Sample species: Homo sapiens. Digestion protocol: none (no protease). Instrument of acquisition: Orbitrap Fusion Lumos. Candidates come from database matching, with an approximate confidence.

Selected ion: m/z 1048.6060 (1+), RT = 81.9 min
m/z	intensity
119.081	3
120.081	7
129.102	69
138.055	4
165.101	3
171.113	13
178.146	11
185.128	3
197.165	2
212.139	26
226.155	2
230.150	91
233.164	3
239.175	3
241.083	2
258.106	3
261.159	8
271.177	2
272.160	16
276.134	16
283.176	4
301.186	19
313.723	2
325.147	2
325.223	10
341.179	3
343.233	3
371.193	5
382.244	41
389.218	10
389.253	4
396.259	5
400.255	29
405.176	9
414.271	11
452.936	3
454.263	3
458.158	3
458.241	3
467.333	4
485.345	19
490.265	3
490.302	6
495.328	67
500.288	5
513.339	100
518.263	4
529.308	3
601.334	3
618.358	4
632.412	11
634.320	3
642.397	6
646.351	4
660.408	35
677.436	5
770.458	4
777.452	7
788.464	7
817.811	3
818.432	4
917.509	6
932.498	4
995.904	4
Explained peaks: 120.08: imm(F), 171.11: b2, 212.14: int TK-H2O, 230.15: int TK, 233.16: int IF-CO, 258.11: int QE, 261.16: int IF, 272.16: b3, 276.13: int FQ, 283.18: int ATK-H2O, 301.19: int ATK, 325.22: int TKI-H2O, 343.23: int TKI, 371.19: y3-H2O, 382.24: b4-H2O, 389.22: int IFQ, 389.25: int KIF, 400.26: b4, 405.18: int FQE, 414.27: int ATKI, 485.35: a5, 490.30: int TKIF, 495.33: b5-H2O, 513.34: b5, 518.26: y4-H2O, 632.41: a6, 642.40: b6-H2O, 660.41: b6, 770.46: b7-H2O, 777.45: y6, 788.46: b7, 917.51: b8
Assignment: VATKIFQEL [99%]
Modified residues: none | Monoisotopic mass: 1047.5964 Da | Intensity explained: 77% | Bonds covered: 7 of 8 | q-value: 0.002 | Species: Homo sapiens | Observed mass: 1047.599 Da